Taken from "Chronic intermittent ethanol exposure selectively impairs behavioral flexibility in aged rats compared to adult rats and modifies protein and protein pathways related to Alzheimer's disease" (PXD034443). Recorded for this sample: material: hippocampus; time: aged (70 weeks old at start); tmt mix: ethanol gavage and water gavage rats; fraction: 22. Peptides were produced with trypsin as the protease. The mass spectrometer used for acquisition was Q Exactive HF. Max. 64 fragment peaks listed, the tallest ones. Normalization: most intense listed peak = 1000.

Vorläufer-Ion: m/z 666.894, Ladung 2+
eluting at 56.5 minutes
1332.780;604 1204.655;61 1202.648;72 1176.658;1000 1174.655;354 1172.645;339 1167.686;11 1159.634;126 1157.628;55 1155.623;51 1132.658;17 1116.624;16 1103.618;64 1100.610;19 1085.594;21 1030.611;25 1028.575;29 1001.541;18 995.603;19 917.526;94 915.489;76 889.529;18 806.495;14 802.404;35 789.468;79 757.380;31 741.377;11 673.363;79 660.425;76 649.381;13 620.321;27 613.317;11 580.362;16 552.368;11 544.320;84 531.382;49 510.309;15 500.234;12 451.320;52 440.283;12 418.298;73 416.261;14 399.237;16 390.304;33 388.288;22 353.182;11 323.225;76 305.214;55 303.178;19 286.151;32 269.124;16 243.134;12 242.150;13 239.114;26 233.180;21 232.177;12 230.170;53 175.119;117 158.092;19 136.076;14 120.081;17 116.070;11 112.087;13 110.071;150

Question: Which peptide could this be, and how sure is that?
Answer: [+304.2071]-LLEEQLQR, 99%

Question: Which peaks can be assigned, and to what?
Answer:
175.119	y1
303.178	y2
416.261	y3
544.320	y4
673.363	y5
802.404	y6
915.489	y7
418.298	b1
531.382	b2
660.425	b3
789.468	b4
917.526	b5
1030.611	b6
158.092	y1-17
286.151	y2-17
399.237	y3-17
390.304	a1
889.529	a5
1332.780	parent
500.234	int LEEQ
112.087	R-17 immonium
305.214	tag ion

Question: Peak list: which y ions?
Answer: y1, y2, y3, y4, y5, y6 and y7.

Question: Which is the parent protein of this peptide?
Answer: Kinectin 1 (Ktn1, A0A8I6A4W2), residues 686 to 693.